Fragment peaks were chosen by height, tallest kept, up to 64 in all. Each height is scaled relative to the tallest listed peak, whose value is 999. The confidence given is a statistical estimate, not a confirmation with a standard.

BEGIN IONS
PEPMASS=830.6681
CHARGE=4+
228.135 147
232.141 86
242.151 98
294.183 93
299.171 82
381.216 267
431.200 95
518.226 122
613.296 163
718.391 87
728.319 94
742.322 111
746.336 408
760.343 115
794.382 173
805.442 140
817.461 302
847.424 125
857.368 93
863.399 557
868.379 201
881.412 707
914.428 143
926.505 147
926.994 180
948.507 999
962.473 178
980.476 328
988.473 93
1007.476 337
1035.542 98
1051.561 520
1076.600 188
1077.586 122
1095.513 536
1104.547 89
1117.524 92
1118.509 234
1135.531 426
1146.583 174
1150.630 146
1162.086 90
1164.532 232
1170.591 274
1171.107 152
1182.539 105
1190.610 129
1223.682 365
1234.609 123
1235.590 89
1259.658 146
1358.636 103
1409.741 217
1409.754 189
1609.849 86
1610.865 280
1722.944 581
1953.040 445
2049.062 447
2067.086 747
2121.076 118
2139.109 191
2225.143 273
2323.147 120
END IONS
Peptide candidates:
- NIIH[+57.0215]GSDSVDSANTEISLWFKPEELVSFK, 60%
- NIIHGSD[+57.0215]SVDSANTEISLWFKPEELVSFK, 10%
The fragments leave the site open.
Peak identities under the best match:
m/z 948.507: y8
m/z 2067.086: y17
m/z 881.412: b8
m/z 1722.944: y14
m/z 863.399: b8-H2O
m/z 1095.513: b10
m/z 2049.062: y17-H2O
m/z 1953.040: y16
m/z 1223.682: y10
m/z 980.476: b9
m/z 1170.591: y20++
m/z 2225.143: y19
m/z 381.216: y3
m/z 1164.532: b11-H2O
m/z 1409.741: y11
m/z 1076.600: y9
m/z 962.473: b9-H2O
m/z 794.382: b7
m/z 228.135: b2
m/z 926.505: y15++
m/z 805.442: y13++
m/z 2323.147: y20-NH3
m/z 2121.076: y18-NH3
m/z 1182.539: b11
m/z 294.183: y2
m/z 1162.086: y20-NH3++
m/z 1104.547: y19-NH3++
m/z 1235.590: b12-H2O
m/z 1609.849: y13

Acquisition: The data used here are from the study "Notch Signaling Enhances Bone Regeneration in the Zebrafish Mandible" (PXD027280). Source organism: Danio rerio. Sample details: material: regenerating mandible tissue. Proteins were subjected to digestion with trypsin. Tandem mass spectra were obtained on Q Exactive HF. Charge deconvolution was applied to those fragments whose charge was readable.